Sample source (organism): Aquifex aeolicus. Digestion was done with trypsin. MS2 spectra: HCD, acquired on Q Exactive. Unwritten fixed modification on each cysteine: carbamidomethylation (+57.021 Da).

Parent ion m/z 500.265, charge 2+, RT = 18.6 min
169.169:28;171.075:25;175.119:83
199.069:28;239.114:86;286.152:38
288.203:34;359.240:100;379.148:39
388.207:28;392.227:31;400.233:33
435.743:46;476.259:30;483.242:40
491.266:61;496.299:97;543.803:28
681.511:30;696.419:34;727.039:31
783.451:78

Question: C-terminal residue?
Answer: Arginine, written R.

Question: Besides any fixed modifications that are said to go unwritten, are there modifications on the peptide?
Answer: The answer is no.

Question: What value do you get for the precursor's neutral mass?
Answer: Computed: 998.515 Da. Method: (m/z − 1.00728) × 2.

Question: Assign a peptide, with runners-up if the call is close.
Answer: ESSSLHALR - 0.99

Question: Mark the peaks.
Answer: 175.119 -> y1; 199.069 -> b2-H2O; 288.203 -> y2; 359.240 -> y3; 392.227 -> y7^2; 435.743 -> y8^2; 496.299 -> y4; 696.419 -> y6; 783.451 -> y7